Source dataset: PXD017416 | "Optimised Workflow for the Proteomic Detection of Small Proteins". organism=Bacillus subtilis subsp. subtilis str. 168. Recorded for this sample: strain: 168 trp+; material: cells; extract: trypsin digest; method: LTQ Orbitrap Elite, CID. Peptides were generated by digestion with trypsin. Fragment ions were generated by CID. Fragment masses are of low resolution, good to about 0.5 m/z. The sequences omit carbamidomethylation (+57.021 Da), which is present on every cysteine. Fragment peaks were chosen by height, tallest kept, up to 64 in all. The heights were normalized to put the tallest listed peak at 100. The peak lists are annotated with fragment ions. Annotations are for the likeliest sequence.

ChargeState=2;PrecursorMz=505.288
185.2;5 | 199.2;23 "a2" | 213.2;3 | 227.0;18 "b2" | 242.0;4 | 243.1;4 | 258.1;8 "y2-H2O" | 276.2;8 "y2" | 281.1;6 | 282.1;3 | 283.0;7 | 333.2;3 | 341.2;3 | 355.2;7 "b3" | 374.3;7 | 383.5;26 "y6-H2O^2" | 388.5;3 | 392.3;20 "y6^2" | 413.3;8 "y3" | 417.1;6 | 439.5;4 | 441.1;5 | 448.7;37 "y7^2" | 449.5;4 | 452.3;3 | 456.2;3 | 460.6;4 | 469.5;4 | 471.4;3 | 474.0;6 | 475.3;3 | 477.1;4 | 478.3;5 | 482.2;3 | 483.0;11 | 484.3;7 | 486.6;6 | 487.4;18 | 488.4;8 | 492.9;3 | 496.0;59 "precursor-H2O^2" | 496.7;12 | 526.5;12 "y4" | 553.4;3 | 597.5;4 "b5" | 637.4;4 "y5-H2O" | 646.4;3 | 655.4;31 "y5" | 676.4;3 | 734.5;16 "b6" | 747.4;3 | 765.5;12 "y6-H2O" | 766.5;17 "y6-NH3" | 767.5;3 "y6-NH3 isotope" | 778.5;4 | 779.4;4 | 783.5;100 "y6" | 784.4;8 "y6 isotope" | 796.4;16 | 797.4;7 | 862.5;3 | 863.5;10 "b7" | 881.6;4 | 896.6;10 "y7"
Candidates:
  ILQELHEK (0.99)
Modifications: none; Molecular formula: C45H76N12O14; Monoisotopic mass: 1008.5604 Da; Share of listed intensity explained: 67%